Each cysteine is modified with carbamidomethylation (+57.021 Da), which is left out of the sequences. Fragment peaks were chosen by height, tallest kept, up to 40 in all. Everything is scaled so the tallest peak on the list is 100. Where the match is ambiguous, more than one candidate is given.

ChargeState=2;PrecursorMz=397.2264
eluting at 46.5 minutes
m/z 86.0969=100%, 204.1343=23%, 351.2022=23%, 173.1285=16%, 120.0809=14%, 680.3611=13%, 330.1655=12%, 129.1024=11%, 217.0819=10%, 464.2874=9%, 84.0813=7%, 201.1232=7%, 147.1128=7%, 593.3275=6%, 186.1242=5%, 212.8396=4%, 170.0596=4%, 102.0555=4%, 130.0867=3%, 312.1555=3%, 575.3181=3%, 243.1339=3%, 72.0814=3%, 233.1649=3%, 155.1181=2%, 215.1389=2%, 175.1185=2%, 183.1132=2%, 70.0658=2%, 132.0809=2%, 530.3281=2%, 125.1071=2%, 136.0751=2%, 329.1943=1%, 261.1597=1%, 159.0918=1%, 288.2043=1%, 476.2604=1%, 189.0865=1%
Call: LSELFGK
Probability: 99%
Alternative assignments: none found
Modified residues: none; Precursor mass error: +0.1 ppm; Backbone bonds with an ion: 6 of 6; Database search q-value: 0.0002; From protein: EF-hand domain-containing protein (DPMN_034142, A0A9D4M6Z6); Protein's organism: Dreissena polymorpha; Measured neutral mass: 792.438 Da; Stretches of unproven order: none
Ion assignments: 147.1128 (y1); 204.1343 (y2); 351.2022 (y3); 464.2874 (y4); 593.3275 (y5); 680.3611 (y6); 201.1232 (b2); 330.1655 (b3); 129.1024 (y1-H2O); 130.0867 (y1-NH3); 186.1242 (y2-H2O); 575.3181 (y5-H2O); 183.1132 (b2-H2O); 312.1555 (b3-H2O); 173.1285 (a2); 189.0865 (int SE-CO); 215.1389 (int EL-CO); 217.0819 (int SE); 233.1649 (int LF-CO); 243.1339 (int EL); 261.1597 (int LF); 84.0813 (Imm-K-NH3); 86.0969 (Imm-L/I); 102.0555 (Imm-E); 120.0809 (Imm-F)

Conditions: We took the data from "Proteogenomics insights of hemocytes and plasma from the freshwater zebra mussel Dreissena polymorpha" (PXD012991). This sample is of Dreissena polymorpha origin. The digestion used trypsin. Acquired on Q Exactive.